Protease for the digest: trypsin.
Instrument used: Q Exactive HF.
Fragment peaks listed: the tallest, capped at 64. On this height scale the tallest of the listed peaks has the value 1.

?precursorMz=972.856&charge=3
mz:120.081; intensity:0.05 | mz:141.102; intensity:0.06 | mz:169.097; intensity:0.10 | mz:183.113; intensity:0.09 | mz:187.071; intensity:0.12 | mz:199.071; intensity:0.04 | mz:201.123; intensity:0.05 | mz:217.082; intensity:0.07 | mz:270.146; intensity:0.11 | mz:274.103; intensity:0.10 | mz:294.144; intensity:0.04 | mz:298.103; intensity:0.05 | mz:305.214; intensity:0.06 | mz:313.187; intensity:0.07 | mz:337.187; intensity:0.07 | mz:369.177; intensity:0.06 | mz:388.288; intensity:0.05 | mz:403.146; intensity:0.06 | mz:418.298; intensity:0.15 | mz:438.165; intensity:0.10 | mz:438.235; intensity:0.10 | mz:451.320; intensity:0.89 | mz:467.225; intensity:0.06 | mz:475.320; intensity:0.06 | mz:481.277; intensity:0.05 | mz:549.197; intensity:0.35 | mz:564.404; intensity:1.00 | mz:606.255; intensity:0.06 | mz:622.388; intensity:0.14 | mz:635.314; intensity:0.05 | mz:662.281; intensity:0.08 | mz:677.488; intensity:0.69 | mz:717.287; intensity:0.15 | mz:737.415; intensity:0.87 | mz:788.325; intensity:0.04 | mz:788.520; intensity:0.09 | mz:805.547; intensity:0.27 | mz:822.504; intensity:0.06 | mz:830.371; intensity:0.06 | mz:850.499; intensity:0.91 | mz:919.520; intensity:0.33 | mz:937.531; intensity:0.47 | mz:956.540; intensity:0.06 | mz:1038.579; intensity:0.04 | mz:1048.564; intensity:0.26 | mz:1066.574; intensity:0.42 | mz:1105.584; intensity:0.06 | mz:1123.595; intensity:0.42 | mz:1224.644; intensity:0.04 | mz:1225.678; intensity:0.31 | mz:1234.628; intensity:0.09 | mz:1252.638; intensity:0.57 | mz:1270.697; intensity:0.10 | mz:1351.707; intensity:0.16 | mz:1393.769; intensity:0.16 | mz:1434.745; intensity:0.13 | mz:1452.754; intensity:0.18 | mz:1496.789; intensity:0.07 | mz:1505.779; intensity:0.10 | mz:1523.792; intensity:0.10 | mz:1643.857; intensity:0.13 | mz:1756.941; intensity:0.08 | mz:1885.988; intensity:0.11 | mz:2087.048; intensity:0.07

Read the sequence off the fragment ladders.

Precursor record: m/z 972.856 | charge 3+ | neutral mass 2915.546 Da.

y series, read from the C-terminus, starting from water plus a proton (19.018):
y1 451.320: +432.302 = K(+304.21)
y2 564.404: +113.084 = L/I
y3 677.488: +113.084 = L/I
y4 805.547: +128.059 = Q
y5 956.540: +150.993 = C(+47.98)
y 1225.678: +269.138 = an unresolved gap
y 1393.769: +168.091 = tentatively A + P, order unknown
Last y ion to whole peptide (MH+): 1522.78 = an unresolved gap

b series, read from the N-terminus, beginning at a proton (1.007):
b1 418.298: +417.291 = L/I with the terminal +304.21
b2 475.320: +57.022 = G
b3 622.388: +147.068 = F
b4 737.415: +115.027 = D
b5 850.499: +113.084 = L/I
b6 937.531: +87.032 = S
b7 1066.574: +129.043 = E
b8 1123.595: +57.021 = G
b9 1252.638: +129.043 = E
b10 1351.707: +99.069 = V
b11 1452.754: +101.047 = T
b12 1523.792: +71.038 = A

Partial sequence: (tmtpro)-LGFDLSEGEVTA[gap 168.091][gap 269.138]C(triox)QLLK(tmtpro). L = Leu or Ile.

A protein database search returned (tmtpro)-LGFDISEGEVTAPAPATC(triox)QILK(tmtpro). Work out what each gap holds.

The gap of 168.091 is PA, calculated 168.090.
The gap of 269.138 is PAT, calculated 269.138.
Peptide mass: 2915.545 Da (calculated).

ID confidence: 90%
Fragment matches:
- y2, 564.404
- b5, 850.499
- y1, 451.320
- b4, 737.415
- y3, 677.488
- b9, 1252.638
- b6, 937.531
- b8, 1123.595
- b7, 1066.574
- int. PATC(triox)Q, 549.197
- b6-H2O, 919.520
- y8, 1225.678
- y4, 805.547
- b7-H2O, 1048.564
- b11, 1452.754
- y10, 1393.769
- b10, 1351.707
- b1, 418.298
- b3, 622.388
- b11-H2O, 1434.745
- int. EG, 187.071
- int. TAP, 270.146
- int. AP, 169.097
- int. SEG, 274.103
- b12, 1523.792
- b12-H2O, 1505.779
- int. PAPAT, 438.235
- int. IS-H2O, 183.113
- b9-H2O, 1234.628
- y4-NH3, 788.520
- int. PATC(triox)QI, 662.281
- int. APAP, 337.187
- int. SE, 217.082
- int. AP-CO, 141.102
- b8-H2O, 1105.584
- a5, 822.504
- cleaved tag, 305.214
- b2, 475.320
- y5, 956.540
- int. SEGE, 403.146
- imm. F, 120.081
- int. IS, 201.123
- int. SE-H2O, 199.071
- a7, 1038.579
- a9, 1224.644